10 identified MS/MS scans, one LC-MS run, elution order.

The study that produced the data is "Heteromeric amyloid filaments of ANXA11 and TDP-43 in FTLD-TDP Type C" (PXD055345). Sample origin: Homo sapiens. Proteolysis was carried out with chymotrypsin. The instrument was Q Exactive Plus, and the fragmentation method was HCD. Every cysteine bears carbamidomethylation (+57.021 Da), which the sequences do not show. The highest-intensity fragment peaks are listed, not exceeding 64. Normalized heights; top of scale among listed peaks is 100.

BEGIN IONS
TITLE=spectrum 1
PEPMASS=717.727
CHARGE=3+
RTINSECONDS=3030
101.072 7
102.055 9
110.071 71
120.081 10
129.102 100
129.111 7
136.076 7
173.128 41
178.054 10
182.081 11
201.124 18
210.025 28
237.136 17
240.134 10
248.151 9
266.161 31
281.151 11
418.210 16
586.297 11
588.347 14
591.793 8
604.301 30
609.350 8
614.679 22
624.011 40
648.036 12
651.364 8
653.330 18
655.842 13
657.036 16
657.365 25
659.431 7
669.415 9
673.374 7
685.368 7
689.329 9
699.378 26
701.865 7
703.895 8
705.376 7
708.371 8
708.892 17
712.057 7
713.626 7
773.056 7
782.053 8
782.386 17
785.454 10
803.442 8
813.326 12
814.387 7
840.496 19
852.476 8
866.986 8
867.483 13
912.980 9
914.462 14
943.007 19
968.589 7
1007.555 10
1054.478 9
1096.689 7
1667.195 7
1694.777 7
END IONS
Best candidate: HKTDSEDLQKKPLLVHVY isolated at M+1
Chance of being right: 0.90
Cleavages seen: 8 of 17
Peak assignments: 101.07 = Q immonium; 102.06 = E immonium; 110.07 = H immonium; 136.08 = Y immonium; 182.08 = y1+; 248.15 = b2-H2O+; 266.16 = b2+; 281.15 = y2+; 418.21 = y3+; 591.79 = b10++; 655.84 = b11++; 669.42 = y11++; 813.33 = b7+; 840.50 = y7+; 866.99 = b15++; 867.48 = b15++ M+1; 943.01 = y16++; 968.59 = y8+; 1054.48 = b9+; 1096.69 = y9+

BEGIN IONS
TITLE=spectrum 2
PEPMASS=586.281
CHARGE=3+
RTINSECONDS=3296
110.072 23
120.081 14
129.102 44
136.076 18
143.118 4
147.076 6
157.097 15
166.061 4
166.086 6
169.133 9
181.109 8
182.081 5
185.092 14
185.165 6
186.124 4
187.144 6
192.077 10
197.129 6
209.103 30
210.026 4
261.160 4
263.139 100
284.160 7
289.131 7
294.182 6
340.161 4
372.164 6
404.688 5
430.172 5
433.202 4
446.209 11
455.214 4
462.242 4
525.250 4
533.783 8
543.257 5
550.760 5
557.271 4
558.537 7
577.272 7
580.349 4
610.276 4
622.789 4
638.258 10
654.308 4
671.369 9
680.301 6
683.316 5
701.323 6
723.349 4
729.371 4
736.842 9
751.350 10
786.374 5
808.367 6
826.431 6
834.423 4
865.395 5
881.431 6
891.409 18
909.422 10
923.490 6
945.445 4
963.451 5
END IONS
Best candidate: SPVIDCHTAHIACKF isolated at M+1
Chance of being right: 0.98
Cleavages seen: 7 of 14
Peak assignments: 110.07 = H immonium; 120.08 = F immonium; 157.10 = a2+; 166.09 = y1+; 185.09 = b2+; 284.16 = b3+; 294.18 = y2+; 525.25 = y4+; 622.79 = y10++; 680.30 = y11++; 736.84 = y12++; 786.37 = y13++

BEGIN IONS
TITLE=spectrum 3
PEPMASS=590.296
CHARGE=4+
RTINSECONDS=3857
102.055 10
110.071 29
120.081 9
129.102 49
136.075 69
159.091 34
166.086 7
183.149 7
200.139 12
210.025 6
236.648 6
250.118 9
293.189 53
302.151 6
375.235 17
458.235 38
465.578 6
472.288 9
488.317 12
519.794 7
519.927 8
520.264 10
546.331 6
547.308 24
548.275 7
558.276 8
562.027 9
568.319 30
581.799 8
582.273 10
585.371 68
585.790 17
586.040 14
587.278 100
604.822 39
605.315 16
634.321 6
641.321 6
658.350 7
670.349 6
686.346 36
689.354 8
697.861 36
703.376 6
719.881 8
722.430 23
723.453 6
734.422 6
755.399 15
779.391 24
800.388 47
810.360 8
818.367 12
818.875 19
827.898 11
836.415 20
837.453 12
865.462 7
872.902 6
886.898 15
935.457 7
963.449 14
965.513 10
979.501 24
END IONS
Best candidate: RSVDEVNYWDKQDHPISRL isolated at M+1
Chance of being right: 0.99
Cleavages seen: 13 of 18
Peak assignments: 102.06 = E immonium; 110.07 = H immonium; 136.08 = Y immonium; 159.09 = W immonium; 293.19 = y5++; 375.24 = y3+; 458.24 = b4+; 465.58 = y11+++; 488.32 = y4+; 519.93 = y12+++; 520.26 = y12+++ M+1; 547.31 = y9++; 585.37 = y5+; 585.79 = precursor-NH3++++; 586.04 = precursor-NH3++++ M+1; 587.28 = b5+; 604.82 = y10++; 658.35 = a6+; 686.35 = b6+; 689.35 = y11-NH3++; 697.86 = y11++; 722.43 = y6+; 779.39 = y12++; 800.39 = b7+; 818.37 = b13++; 818.88 = b13++ M+1; 827.90 = y13-NH3++; 836.42 = y13++; 837.45 = y7+; 886.90 = b14++; 935.46 = a8+; 963.45 = b8+; 965.51 = y8+

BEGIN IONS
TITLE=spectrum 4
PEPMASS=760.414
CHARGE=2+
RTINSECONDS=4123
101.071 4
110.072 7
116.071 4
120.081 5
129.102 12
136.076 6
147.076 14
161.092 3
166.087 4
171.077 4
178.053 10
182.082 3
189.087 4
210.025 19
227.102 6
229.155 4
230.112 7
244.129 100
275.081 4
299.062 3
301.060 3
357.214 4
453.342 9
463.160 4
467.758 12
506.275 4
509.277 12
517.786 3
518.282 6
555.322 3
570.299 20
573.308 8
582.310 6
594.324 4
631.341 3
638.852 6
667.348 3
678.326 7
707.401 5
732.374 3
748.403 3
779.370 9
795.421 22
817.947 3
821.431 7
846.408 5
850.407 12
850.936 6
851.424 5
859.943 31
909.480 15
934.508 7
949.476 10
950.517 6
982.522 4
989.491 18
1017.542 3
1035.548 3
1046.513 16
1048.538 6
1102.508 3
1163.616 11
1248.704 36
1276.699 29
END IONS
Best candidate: QDRVAPPGLTQIPQ
Chance of being right: 0.95
Cleavages seen: 8 of 13
Peak assignments: 101.07 = a1+; 147.08 = y1+; 227.10 = y2-NH3+; 230.11 = int. TQ; 244.13 = y2+; 357.21 = y3+; 467.76 = b9++; 509.28 = b10-H2O++; 518.28 = b10++; 570.30 = b5+; 573.31 = b11-H2O++; 582.31 = b11++; 594.32 = int. PPGLTQ; 638.85 = b12++; 667.35 = b6+; 821.43 = b8+; 934.51 = b9+; 1017.54 = b10-H2O+; 1035.55 = b10+; 1163.62 = b11+; 1248.70 = a12+; 1276.70 = b12+

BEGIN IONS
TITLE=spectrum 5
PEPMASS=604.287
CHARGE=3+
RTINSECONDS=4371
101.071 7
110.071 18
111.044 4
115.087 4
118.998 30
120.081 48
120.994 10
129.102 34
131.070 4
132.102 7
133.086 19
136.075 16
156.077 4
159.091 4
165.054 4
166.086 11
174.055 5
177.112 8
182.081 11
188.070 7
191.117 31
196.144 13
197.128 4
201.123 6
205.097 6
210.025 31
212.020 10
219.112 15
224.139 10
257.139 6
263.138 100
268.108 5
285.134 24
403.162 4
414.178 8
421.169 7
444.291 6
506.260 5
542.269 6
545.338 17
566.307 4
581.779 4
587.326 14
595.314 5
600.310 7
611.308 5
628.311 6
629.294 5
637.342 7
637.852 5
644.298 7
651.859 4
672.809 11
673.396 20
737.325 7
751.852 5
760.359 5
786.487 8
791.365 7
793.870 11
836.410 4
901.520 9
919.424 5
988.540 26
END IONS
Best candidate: FHETLYQKDDNGVPF isolated at M+1
Chance of being right: 0.98
Cleavages seen: 8 of 14
Peak assignments: 101.07 = Q immonium; 110.07 = H immonium; 120.08 = F immonium; 136.08 = Y immonium; 166.09 = y1+; 257.14 = a2+; 263.14 = y2+; 285.13 = b2+; 414.18 = b3+; 506.26 = int. TLYQ; 581.78 = b9++; 600.31 = a5+; 628.31 = b5+; 791.37 = b6+; 919.42 = b7+

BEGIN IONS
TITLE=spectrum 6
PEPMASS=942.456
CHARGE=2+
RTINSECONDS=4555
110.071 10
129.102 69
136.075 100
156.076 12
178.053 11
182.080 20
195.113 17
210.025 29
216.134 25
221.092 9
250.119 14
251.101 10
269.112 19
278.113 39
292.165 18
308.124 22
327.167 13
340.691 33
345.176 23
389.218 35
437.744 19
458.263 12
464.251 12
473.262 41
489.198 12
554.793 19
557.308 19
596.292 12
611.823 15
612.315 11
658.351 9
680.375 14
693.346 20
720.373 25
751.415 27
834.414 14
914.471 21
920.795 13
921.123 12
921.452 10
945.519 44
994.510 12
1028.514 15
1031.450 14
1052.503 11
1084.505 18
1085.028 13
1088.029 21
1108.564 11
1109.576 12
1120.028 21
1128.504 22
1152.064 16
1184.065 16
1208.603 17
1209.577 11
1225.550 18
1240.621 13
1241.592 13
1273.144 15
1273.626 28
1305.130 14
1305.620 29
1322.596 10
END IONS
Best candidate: TAPPPPPPPPPAYNYGSY isolated at M+1
Chance of being right: 0.90
Cleavages seen: 8 of 17
Peak assignments: 136.08 = Y immonium; 182.08 = y1+; 251.10 = y2-H2O+; 269.11 = y2+; 292.17 = int. PPP; 308.12 = y3-H2O+; 389.22 = int. PPPP; 464.25 = b5+; 489.20 = y4+; 557.31 = int. PPPPPA; 658.35 = b7+; 1031.45 = y9+; 1128.50 = y10+; 1225.55 = y11+; 1322.60 = y12+

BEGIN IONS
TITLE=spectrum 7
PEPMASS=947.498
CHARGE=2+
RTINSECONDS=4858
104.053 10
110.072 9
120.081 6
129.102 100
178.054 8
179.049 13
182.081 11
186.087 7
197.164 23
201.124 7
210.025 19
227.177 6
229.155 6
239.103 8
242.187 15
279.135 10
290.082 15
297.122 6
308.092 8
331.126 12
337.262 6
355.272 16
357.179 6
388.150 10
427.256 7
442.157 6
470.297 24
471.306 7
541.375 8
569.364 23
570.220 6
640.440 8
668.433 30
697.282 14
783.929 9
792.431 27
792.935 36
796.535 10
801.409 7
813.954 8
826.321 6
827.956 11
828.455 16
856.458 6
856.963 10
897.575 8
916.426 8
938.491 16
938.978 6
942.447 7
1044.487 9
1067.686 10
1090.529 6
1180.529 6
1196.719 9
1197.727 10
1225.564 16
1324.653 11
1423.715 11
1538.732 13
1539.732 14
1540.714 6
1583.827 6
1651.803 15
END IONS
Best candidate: KIIDVVKTGIEQGSDAGY isolated at M+1
Chance of being right: 0.99
Cleavages seen: 12 of 17
Peak assignments: 182.08 = y1+; 186.09 = int. QG; 227.18 = int. II; 239.10 = y2+; 242.19 = b2+; 331.13 = int. GSDA; 337.26 = b3-H2O+; 355.27 = b3+; 388.15 = int. QGSD; 427.26 = int. IDVV; 470.30 = b4+; 541.38 = a5+; 569.36 = b5+; 640.44 = a6+; 668.43 = b6+; 697.28 = y7+; 783.93 = b15-NH3++; 792.43 = b15++; 792.94 = b15++ M+1; 796.54 = b7+; 826.32 = y8+; 827.96 = b16++; 828.46 = b16++ M+1; 856.46 = b17++; 856.96 = b17++ M+1; 897.58 = b8+; 938.49 = precursor-NH3++; 1067.69 = b10+; 1196.72 = b11+; 1197.73 = b11+ M+1; 1225.56 = y12+; 1324.65 = y13+; 1423.72 = y14+; 1538.73 = y15+; 1539.73 = y15+ M+1; 1651.80 = y16+

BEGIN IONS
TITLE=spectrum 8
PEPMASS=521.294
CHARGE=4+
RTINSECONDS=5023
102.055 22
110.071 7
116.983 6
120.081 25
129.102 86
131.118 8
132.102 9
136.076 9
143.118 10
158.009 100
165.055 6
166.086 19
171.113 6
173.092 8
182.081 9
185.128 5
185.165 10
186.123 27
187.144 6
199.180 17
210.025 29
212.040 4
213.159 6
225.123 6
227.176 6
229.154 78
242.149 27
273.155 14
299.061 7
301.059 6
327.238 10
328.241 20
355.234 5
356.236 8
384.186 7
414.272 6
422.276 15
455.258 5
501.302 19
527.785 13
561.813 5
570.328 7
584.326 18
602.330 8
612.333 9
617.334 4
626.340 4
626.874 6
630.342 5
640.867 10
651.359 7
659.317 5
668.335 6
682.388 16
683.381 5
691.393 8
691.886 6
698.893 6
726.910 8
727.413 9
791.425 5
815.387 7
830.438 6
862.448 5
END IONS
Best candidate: IQNKDDLARIITAESGKPL
Chance of being right: 0.99
Cleavages seen: 10 of 18
Peak assignments: 102.06 = E immonium; 132.10 = y1+; 225.12 = b2-NH3+; 229.15 = y2+; 242.15 = b2+; 273.16 = int. SGK; 414.27 = y4+; 501.30 = y5+; 527.79 = b9++; 584.33 = b10++; 612.33 = y6-H2O+; 630.34 = y6+; 640.87 = b11++; 682.39 = b12-H2O++; 691.39 = b12++; 726.91 = b13++; 727.41 = b13++ M+1; 791.43 = b14++

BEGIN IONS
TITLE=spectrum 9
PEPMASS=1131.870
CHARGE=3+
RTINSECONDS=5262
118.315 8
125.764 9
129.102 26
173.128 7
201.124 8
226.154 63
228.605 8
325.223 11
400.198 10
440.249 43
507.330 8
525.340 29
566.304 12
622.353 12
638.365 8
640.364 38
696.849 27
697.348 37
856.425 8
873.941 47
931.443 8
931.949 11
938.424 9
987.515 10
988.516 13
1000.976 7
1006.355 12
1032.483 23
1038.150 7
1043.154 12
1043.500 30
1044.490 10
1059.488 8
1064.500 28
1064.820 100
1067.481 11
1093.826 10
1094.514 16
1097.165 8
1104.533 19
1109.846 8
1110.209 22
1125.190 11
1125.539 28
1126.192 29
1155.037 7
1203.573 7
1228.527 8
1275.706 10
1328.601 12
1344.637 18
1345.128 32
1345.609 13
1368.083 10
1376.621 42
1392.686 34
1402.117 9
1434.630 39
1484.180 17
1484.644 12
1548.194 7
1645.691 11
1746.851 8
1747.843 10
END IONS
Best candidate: LSPKVDPSLM[Oxidation]EDSDDGPSLPTKQNEEFRPF isolated at M+2
Chance of being right: 0.90
Cleavages seen: 9 of 29
Peak assignments: 173.13 = a2+; 201.12 = b2+; 325.22 = int. PKV; 440.25 = int. PKVD; 507.33 = b5-H2O+; 525.34 = b5+; 566.30 = y4+; 622.35 = b6-H2O+; 640.36 = b6+; 696.85 = y11++; 697.35 = y11++ M+1; 873.94 = y15++; 931.44 = y16++; 931.95 = y16++ M+1; 938.42 = y7+; 1032.48 = y18++; 1064.50 = y28+++; 1125.19 = precursor-H2O+++; 1125.54 = precursor-NH3+++; 1155.04 = b22-NH3++; 1376.62 = y24++; 1392.69 = y11+; 1746.85 = y15+; 1747.84 = y15+ M+1

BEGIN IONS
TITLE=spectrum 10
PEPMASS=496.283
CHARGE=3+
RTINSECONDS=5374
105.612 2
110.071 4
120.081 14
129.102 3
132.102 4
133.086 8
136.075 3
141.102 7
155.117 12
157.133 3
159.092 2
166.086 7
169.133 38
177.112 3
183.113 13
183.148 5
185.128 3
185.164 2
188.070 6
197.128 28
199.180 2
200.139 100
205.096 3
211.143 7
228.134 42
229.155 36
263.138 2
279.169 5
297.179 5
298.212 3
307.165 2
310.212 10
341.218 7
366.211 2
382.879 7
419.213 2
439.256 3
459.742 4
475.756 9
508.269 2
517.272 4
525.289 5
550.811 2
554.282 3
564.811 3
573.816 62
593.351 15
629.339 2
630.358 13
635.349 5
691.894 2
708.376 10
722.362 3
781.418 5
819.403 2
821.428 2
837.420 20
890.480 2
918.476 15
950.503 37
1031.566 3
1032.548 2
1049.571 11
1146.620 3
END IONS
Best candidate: NIIPVLEDARHPL
Chance of being right: 0.99
Cleavages seen: 10 of 12
Peak assignments: 110.07 = H immonium; 132.10 = y1+; 169.13 = int. PV-CO; 197.13 = int. PV; 200.14 = a2+; 211.14 = y2-H2O+; 228.13 = b2+; 229.16 = y2+; 297.18 = y5++; 310.21 = int. IPV; 341.22 = b3+; 366.21 = y3+; 382.88 = y10+++; 419.21 = y7++; 439.26 = int. PVLE; 475.76 = y8++; 525.29 = y9++; 554.28 = int. PVLED; 564.81 = y10-H2O++; 573.82 = y10++; 593.35 = y5+; 630.36 = y11++; 708.38 = y6+; 819.40 = y7-H2O+; 837.42 = y7+; 950.50 = y8+; 1031.57 = y9-H2O+; 1032.55 = y9-NH3+; 1049.57 = y9+; 1146.62 = y10+